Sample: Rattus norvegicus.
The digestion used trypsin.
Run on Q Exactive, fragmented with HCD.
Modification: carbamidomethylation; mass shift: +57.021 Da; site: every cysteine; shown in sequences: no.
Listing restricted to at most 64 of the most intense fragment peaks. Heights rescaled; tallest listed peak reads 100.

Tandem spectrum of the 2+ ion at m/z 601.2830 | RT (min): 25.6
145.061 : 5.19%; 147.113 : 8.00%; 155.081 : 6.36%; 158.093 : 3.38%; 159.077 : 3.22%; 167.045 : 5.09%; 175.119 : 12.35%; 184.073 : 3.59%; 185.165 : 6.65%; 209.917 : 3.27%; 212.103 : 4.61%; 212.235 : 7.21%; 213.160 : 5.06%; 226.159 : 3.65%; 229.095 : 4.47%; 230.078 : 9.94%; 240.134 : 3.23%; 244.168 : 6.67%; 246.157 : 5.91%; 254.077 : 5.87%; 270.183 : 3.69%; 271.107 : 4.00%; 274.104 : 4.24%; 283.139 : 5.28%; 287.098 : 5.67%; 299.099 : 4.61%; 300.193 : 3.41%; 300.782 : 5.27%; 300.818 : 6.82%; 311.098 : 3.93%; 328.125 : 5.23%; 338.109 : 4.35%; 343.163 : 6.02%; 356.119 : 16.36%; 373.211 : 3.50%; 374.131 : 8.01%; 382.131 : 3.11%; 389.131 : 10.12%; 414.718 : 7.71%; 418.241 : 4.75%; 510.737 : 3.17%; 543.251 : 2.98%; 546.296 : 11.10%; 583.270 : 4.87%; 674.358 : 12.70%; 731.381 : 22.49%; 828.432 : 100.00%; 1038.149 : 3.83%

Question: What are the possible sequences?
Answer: GGDGSPGGAGATAAR - 0.99

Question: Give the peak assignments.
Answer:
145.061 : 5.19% int(GS); 147.113 : 8.00% unknown; 155.081 : 6.36% int(PG); 158.093 : 3.38% y1-NH3; 159.077 : 3.22% unknown; 167.045 : 5.09% unknown; 175.119 : 12.35% y1; 184.073 : 3.59% unknown; 185.165 : 6.65% unknown; 209.917 : 3.27% unknown; 212.103 : 4.61% int(PGG); 212.235 : 7.21% unknown; 213.160 : 5.06% unknown; 226.159 : 3.65% unknown; 229.095 : 4.47% unknown; 230.078 : 9.94% b3; 240.134 : 3.23% unknown; 244.168 : 6.67% unknown; 246.157 : 5.91% y2; 254.077 : 5.87% unknown; 270.183 : 3.69% unknown; 271.107 : 4.00% unknown; 274.104 : 4.24% unknown; 283.139 : 5.28% int(PGGA); 287.098 : 5.67% b4; 299.099 : 4.61% unknown; 300.193 : 3.41% unknown; 300.782 : 5.27% unknown; 300.818 : 6.82% unknown; 311.098 : 3.93% unknown; 328.125 : 5.23% unknown; 338.109 : 4.35% unknown; 343.163 : 6.02% unknown; 356.119 : 16.36% b5-H2O; 373.211 : 3.50% unknown; 374.131 : 8.01% b5; 382.131 : 3.11% unknown; 389.131 : 10.12% unknown; 414.718 : 7.71% y10^2; 418.241 : 4.75% y4; 510.737 : 3.17% unknown; 543.251 : 2.98% unknown; 546.296 : 11.10% y6; 583.270 : 4.87% unknown; 674.358 : 12.70% y8; 731.381 : 22.49% y9; 828.432 : 100.00% y10; 1038.149 : 3.83% unknown